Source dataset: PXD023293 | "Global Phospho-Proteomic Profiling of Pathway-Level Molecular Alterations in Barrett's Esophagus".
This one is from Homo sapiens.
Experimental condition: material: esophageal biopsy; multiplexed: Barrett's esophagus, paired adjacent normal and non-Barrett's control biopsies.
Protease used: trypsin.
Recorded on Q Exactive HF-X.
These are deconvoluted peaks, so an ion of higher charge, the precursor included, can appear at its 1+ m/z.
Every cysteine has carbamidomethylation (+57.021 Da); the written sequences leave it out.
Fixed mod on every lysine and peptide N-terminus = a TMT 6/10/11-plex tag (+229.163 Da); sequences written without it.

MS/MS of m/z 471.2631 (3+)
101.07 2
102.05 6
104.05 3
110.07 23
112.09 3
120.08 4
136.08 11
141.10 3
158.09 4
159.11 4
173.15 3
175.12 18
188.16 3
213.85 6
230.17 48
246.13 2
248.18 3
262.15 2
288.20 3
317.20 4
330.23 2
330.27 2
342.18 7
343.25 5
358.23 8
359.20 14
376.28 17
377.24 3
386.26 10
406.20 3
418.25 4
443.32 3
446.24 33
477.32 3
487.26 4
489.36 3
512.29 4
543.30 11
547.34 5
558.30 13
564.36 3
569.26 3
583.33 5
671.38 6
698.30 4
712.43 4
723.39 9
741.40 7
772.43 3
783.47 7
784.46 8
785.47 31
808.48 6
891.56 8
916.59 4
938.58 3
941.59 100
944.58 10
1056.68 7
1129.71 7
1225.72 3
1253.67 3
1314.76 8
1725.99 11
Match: SEPPTLAQPSR
How sure: high, 99%
Runners-up: n/a
Mods: only the fixed ones
Molecular formula: C58[13C]4H103N16[15N]O20
Monoisotopic mass: 1410.7670 Da
Intensity explained: 35%
Observed mass: 1410.767 Da
Order not shown by the fragments: none
Peak assignments: imm Q (101.07) | imm E (102.05) | imm R-NH3 (112.09) | y1-NH3+ (158.09) | y1+ (175.12) | cleaved tag (230.17) | y2+ (262.15) | b1+ (317.20) | y3-NH3+ (342.18) | y3+ (359.20) | a2+ (418.25) | b2+ (446.24) | y4+ (487.26) | b3+ (543.30) | y5+ (558.30) | y6+ (671.38) | b5-H2O+ (723.39) | b5+ (741.40) | y7+ (772.43)